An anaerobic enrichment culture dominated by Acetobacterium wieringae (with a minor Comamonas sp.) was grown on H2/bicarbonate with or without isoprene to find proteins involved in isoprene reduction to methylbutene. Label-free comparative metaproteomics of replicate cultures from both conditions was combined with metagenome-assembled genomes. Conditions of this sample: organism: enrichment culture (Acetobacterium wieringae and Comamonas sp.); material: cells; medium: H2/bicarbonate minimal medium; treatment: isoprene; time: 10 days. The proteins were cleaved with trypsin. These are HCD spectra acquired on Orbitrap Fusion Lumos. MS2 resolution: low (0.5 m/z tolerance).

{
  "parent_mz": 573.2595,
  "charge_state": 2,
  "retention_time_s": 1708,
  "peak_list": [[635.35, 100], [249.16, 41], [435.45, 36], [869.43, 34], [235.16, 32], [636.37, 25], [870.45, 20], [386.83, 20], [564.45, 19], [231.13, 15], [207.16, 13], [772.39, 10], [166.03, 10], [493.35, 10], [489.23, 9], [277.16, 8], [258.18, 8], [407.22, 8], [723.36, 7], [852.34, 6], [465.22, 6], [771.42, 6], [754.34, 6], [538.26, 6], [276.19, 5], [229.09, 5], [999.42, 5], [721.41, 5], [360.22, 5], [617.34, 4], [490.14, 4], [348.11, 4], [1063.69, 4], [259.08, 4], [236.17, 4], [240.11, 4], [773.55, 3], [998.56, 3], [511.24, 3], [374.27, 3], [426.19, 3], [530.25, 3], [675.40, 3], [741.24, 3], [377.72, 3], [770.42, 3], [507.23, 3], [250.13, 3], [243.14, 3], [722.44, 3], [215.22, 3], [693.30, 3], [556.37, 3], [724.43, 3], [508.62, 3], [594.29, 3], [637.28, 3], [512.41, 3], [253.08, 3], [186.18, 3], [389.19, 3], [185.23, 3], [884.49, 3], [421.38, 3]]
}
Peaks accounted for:
249.16 → a2
258.18 → y2-H2O
276.19 → y2
277.16 → b2
374.27 → b3
386.83 → y6++
389.19 → y3-H2O
407.22 → y3
435.45 → y7++
493.35 → b4-H2O
511.24 → b4
538.26 → y4
564.45 → prec-H2O++
617.34 → y5-H2O
635.35 → y5
636.37 → y5 isotope
721.41 → b6-H2O
722.44 → b6-H2O isotope
754.34 → y6-H2O
772.39 → y6
773.55 → y6 isotope
869.43 → y7
998.56 → y8-H2O
999.42 → b8
Top hit: EFPHPMMEK
Assignment confidence: almost certain, 99%
Molecular formula: C51H76N12O14S2
Calculated monoisotopic mass: 1144.5045 Da
Error: -0.1 ppm
Share of listed intensity explained: 63%
Order taken from the database: E1-F2